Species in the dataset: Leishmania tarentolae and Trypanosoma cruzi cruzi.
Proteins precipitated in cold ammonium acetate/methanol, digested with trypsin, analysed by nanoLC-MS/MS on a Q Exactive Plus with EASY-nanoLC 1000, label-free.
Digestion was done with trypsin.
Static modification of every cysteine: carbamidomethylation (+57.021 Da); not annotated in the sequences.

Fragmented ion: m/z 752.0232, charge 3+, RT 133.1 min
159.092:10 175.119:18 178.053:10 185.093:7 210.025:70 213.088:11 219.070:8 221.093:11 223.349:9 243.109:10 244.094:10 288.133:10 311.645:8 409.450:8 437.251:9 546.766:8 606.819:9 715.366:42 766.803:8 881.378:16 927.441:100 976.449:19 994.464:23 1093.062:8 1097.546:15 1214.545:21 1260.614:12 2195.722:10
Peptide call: NQIAHDDSIYGLPDFMYVR (0.99)
Modifications: none
Molecular formula: C101H148N26O31S
Calculated mass: 2253.0525 Da
Share of listed intensity explained: 63%
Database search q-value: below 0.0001
From protein: Uncharacterized protein (LtaPh_3032500, A0A640KPI4)
Neutral mass: 2253.048 Da
Residues whose order the peaks leave open: N1-Q2, I3-S8, P13-D14, F15-M16, Y17-V18
Assignments:
175.119 → y1
185.093 → internal PD-CO
213.088 → internal PD
221.093 → internal YG
243.109 → b2
437.251 → y3
715.366 → y5
881.378 → b8
927.441 → y7
976.449 → b9-H2O
994.464 → b9
1097.546 → y9
1214.545 → b11
1260.614 → y10